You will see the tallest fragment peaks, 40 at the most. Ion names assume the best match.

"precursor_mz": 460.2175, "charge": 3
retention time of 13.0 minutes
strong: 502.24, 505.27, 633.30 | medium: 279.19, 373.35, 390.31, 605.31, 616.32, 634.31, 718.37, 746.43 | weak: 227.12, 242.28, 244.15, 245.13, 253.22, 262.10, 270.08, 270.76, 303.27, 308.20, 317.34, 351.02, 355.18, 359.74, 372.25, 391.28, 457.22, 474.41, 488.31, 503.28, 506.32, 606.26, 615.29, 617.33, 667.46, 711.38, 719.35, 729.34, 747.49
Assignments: {"262.10": "y2", "390.31": "y3", "505.27": "y4", "502.24": "b4", "372.25": "y3-H2O", "227.12": "b2-NH3", "355.18": "b3-H2O", "605.31": "a5", "718.37": "a6", "616.32": "y5-NH3 or b5-NH3", "633.30": "y5 or b5", "746.43": "y6 or b6", "391.28": "y3 isotope", "503.28": "b4 isotope", "506.32": "y4 isotope"}
Sequence: SREEMLQDQSR, 99%
Calculated mass: 1377.6307 Da
Mass error: -0.0 ppm
Intensity explained: 71%
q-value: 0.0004
Organism: Caenorhabditis elegans
Precursor neutral mass: 1377.631 Da
Order taken from the database: S1-E4, M5-Q7, S10-R11

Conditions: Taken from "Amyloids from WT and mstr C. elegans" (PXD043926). Organism(s): Caenorhabditis elegans. Sample conditions: strain: N2; genotype: wild type; material: whole worms; time: young adult; extract: amyloid enrichment (water-recovered, NaCl-precipitated insoluble fraction). Proteolysis: trypsin. Fragment spectra were generated by HCD and measured on Orbitrap Fusion Lumos. MS2 resolution: low (0.5 m/z tolerance).